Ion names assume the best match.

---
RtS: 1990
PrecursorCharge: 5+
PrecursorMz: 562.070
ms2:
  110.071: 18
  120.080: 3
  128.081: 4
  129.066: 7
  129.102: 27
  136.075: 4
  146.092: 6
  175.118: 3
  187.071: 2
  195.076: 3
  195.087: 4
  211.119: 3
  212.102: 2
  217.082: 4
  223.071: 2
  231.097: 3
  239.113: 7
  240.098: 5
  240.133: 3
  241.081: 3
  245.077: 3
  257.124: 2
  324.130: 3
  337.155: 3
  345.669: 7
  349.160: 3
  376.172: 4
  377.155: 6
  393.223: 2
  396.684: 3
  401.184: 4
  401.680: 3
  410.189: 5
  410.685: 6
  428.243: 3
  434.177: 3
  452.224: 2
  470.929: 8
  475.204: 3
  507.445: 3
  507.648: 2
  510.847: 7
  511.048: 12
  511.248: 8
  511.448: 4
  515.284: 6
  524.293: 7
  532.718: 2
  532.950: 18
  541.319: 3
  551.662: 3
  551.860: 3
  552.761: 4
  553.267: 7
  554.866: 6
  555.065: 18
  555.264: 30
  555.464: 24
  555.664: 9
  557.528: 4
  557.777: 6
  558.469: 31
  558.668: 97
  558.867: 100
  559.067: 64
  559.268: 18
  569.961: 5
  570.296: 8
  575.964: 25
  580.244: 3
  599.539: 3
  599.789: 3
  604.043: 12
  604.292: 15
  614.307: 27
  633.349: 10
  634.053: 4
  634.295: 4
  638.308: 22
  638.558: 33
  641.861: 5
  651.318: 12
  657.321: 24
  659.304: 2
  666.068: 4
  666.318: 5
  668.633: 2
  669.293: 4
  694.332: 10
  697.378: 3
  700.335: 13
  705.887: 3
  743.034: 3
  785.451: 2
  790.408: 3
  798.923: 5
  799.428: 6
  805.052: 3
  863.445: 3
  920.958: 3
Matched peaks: 175.12 -> y1 +R; 541.32 -> y4 +P(ox)RP; 393.22 -> y6++ +PF; 515.28 -> y8++ +PF; 641.86 -> y10++ +PR; 428.24 -> y10+++; 705.89 -> y11++ +Q; 470.93 -> y11+++; 798.92 -> y13++ +GE; 532.95 -> y13+++; 863.45 -> y14++ +E; 575.96 -> y14+++; 920.96 -> y15++ +D; 614.31 -> y15+++; 657.32 -> y16+++ +E; 700.34 -> y17+++ +E; 743.03 -> y18+++ +K; 805.05 -> y20+++ +GE; 510.85 -> y21^5 +H; 257.12 -> b2 +QQ; 580.24 -> b5 +HGE; 524.29 -> y4-NH3; 633.35 -> y10-NH3++; 697.38 -> y11-NH3++; 790.41 -> y13-NH3++; 239.11 -> b2-H2O; 240.10 -> b2-NH3; 376.17 -> b3-H2O; 377.16 -> b3-NH3; 434.18 -> b4-NH3; 345.67 -> b6-H2O++; 410.19 -> b7-H2O++; 410.69 -> b7-NH3++; 475.20 -> b8-NH3++; 532.72 -> b9-NH3++; 558.47 -> parent-H2O^5; 558.67 -> parent-NH3^5; 324.13 -> internal HGE; 452.22 -> internal HGEK; 110.07 -> immonium H; 120.08 -> immonium F; 511.05 -> y21^5 iso1; 511.25 -> y21^5 iso2; 511.45 -> y21^5 iso3; 558.87 -> parent-NH3^5 iso1; 559.07 -> parent-NH3^5 iso2; 559.27 -> parent-NH3^5 iso3; 799.43 -> y13++ iso1
Match: QQHGEKEEDEGEQPRPFPFP(ox)RPR
Match confidence: very low
Could also be: QQHGEKEEDEGEQPRPFPFPRP(ox)R, very low
Observed mass: 2805.314 Da

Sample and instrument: Experimental condition: organism: Glycine max; material: soybean protein isolate; extract: alkaline extraction, acid precipitation, soluble at pH 7.2, ultrafiltration 3 kDa. Cleaved with trypsin. How were the spectra acquired? On Orbitrap Exploris 480, using HCD.